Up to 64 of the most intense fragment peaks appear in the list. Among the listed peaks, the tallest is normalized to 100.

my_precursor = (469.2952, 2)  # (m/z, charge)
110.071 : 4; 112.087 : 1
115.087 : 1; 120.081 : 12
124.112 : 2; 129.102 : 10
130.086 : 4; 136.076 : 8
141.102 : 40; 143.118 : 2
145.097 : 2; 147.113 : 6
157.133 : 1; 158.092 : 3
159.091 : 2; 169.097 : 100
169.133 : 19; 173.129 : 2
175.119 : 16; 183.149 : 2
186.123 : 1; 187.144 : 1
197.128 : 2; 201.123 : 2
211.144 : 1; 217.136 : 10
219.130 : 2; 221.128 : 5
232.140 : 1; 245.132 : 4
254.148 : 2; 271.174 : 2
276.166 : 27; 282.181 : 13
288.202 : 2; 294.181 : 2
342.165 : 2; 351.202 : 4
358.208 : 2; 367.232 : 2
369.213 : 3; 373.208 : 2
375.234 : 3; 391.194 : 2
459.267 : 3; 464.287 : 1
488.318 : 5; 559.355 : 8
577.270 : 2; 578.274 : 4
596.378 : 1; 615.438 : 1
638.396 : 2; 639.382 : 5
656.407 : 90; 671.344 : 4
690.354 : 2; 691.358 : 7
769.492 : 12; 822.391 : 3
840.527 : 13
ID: PALPALSLR 0.99
Modifications: none; Monoisotopic mass: 936.5757 Da; Explained intensity: 66%; Organism: Spodoptera frugiperda; Observed mass: 936.576 Da; Residues whose order the peaks leave open: none
Peak annotations:
169.10: b2
656.41: y6
141.10: a2
175.12: y1
282.18: b3
840.53: y8
769.49: y7
559.36: y5
488.32: y4
639.38: y6-NH3
369.21: internal PALS
158.09: y1-NH3
375.23: y3
271.17: y2-NH3
201.12: internal LS
358.21: y3-NH3
173.13: internal LS-CO
288.20: y2
638.40: y6-H2O
183.15: internal LP-CO
211.14: internal LP
112.09: R-NH3 immonium

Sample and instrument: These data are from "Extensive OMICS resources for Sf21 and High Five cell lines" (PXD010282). Species listed for the study: Spodoptera frugiperda and Trichoplusia ni. Sample details: strain: Sf21; material: cells; extract: tryptic peptides, high pH reversed-phase prefractionated; method: MaxQuant Andromeda peak list, HCD FTMS. Peptides were produced with trypsin as the protease. Fragment peaks have been charge-reduced to 1+ wherever their charge could be determined.